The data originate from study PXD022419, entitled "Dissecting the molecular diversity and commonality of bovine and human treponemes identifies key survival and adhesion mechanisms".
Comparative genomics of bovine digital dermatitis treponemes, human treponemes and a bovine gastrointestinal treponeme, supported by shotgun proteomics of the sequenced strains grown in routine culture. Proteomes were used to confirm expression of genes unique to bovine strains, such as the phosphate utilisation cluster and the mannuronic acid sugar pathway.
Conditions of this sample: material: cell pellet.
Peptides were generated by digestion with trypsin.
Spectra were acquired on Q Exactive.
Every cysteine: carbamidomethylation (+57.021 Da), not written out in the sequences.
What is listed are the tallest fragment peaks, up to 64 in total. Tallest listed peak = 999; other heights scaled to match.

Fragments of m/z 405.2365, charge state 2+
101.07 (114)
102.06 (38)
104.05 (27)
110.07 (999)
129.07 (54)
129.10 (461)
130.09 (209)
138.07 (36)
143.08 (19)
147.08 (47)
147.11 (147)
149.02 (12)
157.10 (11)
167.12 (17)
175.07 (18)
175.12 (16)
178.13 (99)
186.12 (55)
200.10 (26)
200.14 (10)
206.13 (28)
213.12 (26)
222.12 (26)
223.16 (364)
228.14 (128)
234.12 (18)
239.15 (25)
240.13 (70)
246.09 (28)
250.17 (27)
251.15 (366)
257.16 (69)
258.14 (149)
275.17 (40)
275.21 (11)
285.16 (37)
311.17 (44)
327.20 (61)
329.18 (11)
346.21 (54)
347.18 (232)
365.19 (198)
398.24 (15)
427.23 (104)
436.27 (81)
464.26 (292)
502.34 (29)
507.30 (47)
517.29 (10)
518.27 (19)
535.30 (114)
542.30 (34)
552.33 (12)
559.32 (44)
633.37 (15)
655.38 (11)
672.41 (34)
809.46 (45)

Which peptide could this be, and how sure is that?
HLNVAQK (confidence 99%)

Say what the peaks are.
147.11 y1 | 275.17 y2 | 346.21 y3 | 559.32 y5 | 672.41 y6 | 251.15 b2 | 365.19 b3 | 464.26 b4 | 535.30 b5 | 129.10 y1-H2O | 130.09 y1-NH3 | 257.16 y2-H2O | 258.14 y2-NH3 | 329.18 y3-NH3 | 542.30 y5-NH3 | 655.38 y6-NH3 | 347.18 b3-H2O | 517.29 b5-H2O | 518.27 b5-NH3 | 223.16 a2 | 507.30 a5 | 809.46 parent | 200.10 AQ internal | 200.14 LN-CO internal | 228.14 LN internal | 285.16 NVA internal | 327.20 LNV internal | 398.24 LNVA internal | 101.07 imm. Q | 110.07 imm. H

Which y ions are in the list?
y1, y2, y3, y5 and y6.